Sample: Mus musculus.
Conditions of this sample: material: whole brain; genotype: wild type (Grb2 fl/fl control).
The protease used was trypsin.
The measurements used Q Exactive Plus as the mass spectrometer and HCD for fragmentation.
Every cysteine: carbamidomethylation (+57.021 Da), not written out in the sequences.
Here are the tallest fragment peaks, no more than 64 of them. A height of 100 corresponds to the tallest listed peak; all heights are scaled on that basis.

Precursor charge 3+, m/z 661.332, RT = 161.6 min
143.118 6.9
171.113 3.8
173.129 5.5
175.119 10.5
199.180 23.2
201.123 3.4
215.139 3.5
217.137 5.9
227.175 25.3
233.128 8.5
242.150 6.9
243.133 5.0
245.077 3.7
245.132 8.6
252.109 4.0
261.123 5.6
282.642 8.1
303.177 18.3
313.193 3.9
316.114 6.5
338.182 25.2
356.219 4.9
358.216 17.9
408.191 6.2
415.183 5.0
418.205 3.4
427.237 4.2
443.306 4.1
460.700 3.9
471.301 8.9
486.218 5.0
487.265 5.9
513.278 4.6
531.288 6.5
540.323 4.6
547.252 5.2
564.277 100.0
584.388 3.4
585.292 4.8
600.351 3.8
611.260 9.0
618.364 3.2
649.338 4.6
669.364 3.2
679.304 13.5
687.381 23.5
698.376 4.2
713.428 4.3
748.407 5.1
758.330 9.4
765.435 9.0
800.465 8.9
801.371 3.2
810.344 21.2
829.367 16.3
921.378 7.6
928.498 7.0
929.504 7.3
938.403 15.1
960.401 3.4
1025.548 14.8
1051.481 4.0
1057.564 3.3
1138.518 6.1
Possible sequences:
* LLMLIEMSLQMDPEYR: secure
PTMs: none | Formula: C87H144N20O26S3 | Theoretical neutral mass: 1980.9723 Da | Intensity explained: 58% | Bond coverage: 13 of 15 | From protein: Vesicle-fusing ATPase (Nsf, P46460) | Position in protein: 710-725 | Species: Mus musculus | Order not shown by the fragments: P13-E14
Peak assignments:
y4	564.28
b2	227.18
y2	338.18
a2	199.18
y6	810.34
b3	358.22
y7	938.40
y5	679.30
y1	175.12
b4	471.30
int LM	245.13
y4(2+)	282.64
y7-17	921.38
int LQ	242.15
y9	1138.52
int LM-28	217.14
int SL-28	173.13
y4-17	547.25
int IE	243.13
int LIE	356.22
b6	713.43
a4	443.31
y8	1051.48
y7-18(2+)	460.70
int IE-28	215.14
b5	584.39
int SL	201.12
Probably mixed in: HNIMDFAMPYFIQVMK (3+, m/z 662.32): b2 252.11, b5 611.26, y5 618.36, b6 758.33, y6 765.44, b7 829.37, y7 928.50, b8 960.40, y8 1025.55